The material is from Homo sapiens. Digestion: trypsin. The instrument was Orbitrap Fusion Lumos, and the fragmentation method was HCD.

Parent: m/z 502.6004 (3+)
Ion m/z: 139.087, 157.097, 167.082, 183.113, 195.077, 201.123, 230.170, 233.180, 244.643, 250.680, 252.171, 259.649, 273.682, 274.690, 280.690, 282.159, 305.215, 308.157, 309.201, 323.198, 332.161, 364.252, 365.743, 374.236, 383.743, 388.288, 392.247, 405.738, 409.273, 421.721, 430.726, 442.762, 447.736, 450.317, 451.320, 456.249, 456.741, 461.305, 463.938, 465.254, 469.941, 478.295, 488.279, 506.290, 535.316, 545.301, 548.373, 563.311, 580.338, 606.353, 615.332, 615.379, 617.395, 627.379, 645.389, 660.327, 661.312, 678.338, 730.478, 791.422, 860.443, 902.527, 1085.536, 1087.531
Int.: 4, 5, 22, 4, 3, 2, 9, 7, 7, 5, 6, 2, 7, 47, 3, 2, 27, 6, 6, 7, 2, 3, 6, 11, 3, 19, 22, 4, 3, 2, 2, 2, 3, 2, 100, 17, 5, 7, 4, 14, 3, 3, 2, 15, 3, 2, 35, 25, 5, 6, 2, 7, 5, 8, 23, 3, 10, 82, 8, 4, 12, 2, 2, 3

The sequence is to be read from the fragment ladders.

The precursor has m/z 502.6004 and charge 3+, which gives a neutral mass of 1504.779 Da.

Here is the b series, read from the N-terminus and starting from a proton (1.007):
b1 392.247: +391.240 = S with the terminal +304.21
b2 506.290: +114.043 = N
b3 563.311: +57.021 = G
b4 678.338: +115.027 = D
b5 791.422: +113.084 = L/I
MH+ less water exceeds the last b ion by 696.35, corresponding to an unresolved gap

Result: [TMTpro]-SNGDL[gap 696.35], incomplete where a mass is shown. L stands for leucine or isoleucine, which have the same mass.

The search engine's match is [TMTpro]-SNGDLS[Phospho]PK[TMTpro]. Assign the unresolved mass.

S[Phospho]PK[TMTpro] accounts for the 696.35 gap (calc. 696.353).
The whole peptide comes to 1504.778 Da, against 1504.779 measured.

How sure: 99%
Interpreted peaks: 274.69 -> y2(2+), 305.22 -> intact tag, 309.20 -> y3-H3PO4(2+), 364.25 -> a1, 365.74 -> y4-H3PO4(2+), 392.25 -> b1, 451.32 -> y1, 469.94 -> precursor-H3PO4(3+), 478.30 -> a2, 488.28 -> b2-H2O, 506.29 -> b2, 535.32 -> a3, 545.30 -> b3-H2O, 548.37 -> y2, 563.31 -> b3, 617.40 -> y3-H3PO4, 660.33 -> b4-H2O, 661.31 -> b4-NH3, 678.34 -> b4, 730.48 -> y4-H3PO4, 791.42 -> b5, 860.44 -> b6-H3PO4, 902.53 -> y6-H3PO4